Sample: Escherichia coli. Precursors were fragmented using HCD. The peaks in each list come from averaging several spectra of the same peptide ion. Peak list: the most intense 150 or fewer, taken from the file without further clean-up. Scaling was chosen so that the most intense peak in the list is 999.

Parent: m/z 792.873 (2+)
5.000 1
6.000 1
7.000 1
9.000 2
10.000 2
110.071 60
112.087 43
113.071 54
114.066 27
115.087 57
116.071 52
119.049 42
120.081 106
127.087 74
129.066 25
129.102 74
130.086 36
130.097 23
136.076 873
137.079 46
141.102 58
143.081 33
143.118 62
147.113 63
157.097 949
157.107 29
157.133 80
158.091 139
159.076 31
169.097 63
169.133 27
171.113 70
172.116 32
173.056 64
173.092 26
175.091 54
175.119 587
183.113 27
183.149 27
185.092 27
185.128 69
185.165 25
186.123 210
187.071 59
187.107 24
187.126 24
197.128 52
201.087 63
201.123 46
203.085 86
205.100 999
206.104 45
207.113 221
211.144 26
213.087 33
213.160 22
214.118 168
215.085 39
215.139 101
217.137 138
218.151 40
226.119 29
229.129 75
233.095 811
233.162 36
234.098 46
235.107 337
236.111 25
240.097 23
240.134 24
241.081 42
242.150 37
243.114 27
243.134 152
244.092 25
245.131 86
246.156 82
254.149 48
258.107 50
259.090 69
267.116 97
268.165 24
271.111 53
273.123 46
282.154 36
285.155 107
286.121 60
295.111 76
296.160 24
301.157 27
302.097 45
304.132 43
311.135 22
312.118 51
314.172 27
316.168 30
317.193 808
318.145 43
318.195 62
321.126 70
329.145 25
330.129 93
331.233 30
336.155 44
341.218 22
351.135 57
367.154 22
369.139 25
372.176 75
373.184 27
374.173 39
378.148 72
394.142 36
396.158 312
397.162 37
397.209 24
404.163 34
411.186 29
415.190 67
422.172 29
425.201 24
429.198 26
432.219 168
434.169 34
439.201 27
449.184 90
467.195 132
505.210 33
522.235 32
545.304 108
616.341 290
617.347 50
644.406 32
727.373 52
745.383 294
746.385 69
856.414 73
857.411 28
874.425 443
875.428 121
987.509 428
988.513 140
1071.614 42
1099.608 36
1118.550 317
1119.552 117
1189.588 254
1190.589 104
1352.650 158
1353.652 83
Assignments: 175.119 -> y1 +R; 246.156 -> y2 +A; 317.193 -> y3 +A; 432.219 -> y4 +D; 545.304 -> y5 +I; 616.341 -> y6 +A; 745.383 -> y7 +E; 874.425 -> y8 +E; 987.509 -> y9 +L; 1118.550 -> y10 +M; 1189.588 -> y11 +A; 1352.650 -> y12 +Y; 233.095 -> b2 +TM; 396.158 -> b3 +Y; 467.195 -> b4 +A; 157.107 -> y1-H2O; 158.091 -> y1-NH3; 229.129 -> y2-NH3; 415.190 -> y4-NH3; 727.373 -> y7-H2O; 856.414 -> y8-H2O; 215.085 -> b2-H2O; 378.148 -> b3-H2O; 449.184 -> b4-H2O; 205.100 -> a2; 439.201 -> a4; 115.087 -> internal AA-CO; 143.081 -> internal AA; 157.133 -> internal AI-CO; 159.076 -> internal DA-CO; 173.092 -> internal EA-CO; 175.091 -> internal AM-CO; 185.128 -> internal AI; 187.071 -> internal DA; 201.087 -> internal EA; 203.085 -> internal AM; 207.113 -> internal YA-CO; 215.139 -> internal LE-CO; 217.137 -> internal ML-CO; 235.107 -> internal YA; 241.081 -> internal EE-H2O; 243.134 -> internal LE; 245.131 -> internal ML; 258.107 -> internal DAA; 259.090 -> internal EE; 267.116 -> internal MY-CO; 295.111 -> internal MY; 296.160 -> internal EAI-H2O; 312.118 -> internal EEA-H2O; 314.172 -> internal EAI; 316.168 -> internal AML; 330.129 -> internal EEA; 372.176 -> internal LEE; 374.173 -> internal MLE; 429.198 -> internal EAID; 112.087 -> imm. R-NH3; 136.076 -> imm. Y; 137.079 -> imm. Y M+1; 206.104 -> a2 M+1; 234.098 -> b2 M+1; 236.111 -> internal YA M+1; 318.195 -> y3 M+1; 373.184 -> internal LEE M+1; 397.162 -> b3 M+1; 617.347 -> y6 M+1; 746.385 -> y7 M+1; 857.411 -> y8-H2O M+1; 875.428 -> y8 M+1; 988.513 -> y9 M+1; 1119.552 -> y10 M+1; 1190.589 -> y11 M+1; 1353.652 -> y12 M+1
Assignment: TMYAMLEEAIDAAR
Probability correct: 99%
Modifications: none
Intensity explained: 73%
Cleavages seen: 12 of 13
Residues the ladder does not order: T1-M2